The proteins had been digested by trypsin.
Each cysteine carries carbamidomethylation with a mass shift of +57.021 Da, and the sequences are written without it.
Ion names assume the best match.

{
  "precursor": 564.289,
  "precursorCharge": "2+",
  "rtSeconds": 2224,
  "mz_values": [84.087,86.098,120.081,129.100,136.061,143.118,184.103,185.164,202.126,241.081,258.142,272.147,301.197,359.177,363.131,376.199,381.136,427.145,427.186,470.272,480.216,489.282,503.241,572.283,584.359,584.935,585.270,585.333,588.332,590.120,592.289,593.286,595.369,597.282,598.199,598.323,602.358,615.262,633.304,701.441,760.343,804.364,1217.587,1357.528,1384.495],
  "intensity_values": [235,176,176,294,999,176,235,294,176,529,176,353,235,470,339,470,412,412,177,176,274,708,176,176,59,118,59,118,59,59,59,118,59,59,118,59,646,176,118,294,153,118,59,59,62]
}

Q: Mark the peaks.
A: 376.199 is y3 +SNR | 489.282 is y4 +I | 602.358 is y5 +I | 701.441 is y6 +V | 241.081 is b2 +[-17.0265]-QE | 427.145 is b4 +AD | 359.177 is y3-NH3 | 584.359 is y5-H2O | 585.333 is y5-NH3 | 86.098 is L/I immonium

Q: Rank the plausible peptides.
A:
1) [-17.0265]-QEADVIISNR: secure

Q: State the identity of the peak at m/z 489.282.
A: The ion observed at m/z 489.282 is y4. It represents the last 4 residues (ISNR), charge 1+.

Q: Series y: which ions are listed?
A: y3, y4, y5 and y6.